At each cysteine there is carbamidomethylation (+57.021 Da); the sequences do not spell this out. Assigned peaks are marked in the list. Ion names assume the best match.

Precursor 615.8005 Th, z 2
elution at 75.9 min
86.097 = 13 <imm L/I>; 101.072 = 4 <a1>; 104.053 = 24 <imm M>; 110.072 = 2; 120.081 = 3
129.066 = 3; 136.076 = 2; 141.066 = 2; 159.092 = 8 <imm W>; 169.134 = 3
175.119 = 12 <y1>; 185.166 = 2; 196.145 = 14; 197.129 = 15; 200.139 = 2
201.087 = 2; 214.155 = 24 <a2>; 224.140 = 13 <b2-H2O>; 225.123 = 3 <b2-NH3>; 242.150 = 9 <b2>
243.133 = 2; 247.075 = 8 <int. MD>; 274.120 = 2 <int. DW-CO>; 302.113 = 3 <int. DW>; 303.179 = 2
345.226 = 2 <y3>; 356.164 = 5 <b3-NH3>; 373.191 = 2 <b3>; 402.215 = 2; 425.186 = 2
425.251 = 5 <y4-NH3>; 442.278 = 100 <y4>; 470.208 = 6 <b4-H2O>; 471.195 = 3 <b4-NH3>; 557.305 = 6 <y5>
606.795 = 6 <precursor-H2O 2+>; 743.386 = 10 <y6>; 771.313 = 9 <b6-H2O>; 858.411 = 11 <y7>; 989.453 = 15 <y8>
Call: QLMDWDPGLR (99%)
Precursor mass error: +0.1 ppm | Explained intensity: 83% | Species: Paracoccus denitrificans | Precursor neutral mass: 1229.586 Da | Stretches of unproven order: Q1-L2, G8-L9

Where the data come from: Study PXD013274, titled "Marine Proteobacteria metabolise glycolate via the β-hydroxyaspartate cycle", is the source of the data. Source species: Paracoccus denitrificans PD1222. The sample: strain: PD1222; material: cells; time: mid-exponential phase; extract: SDS lysate, tryptic peptides (SP3). Proteolytic enzyme: trypsin. Tandem mass spectra were obtained on Q Exactive.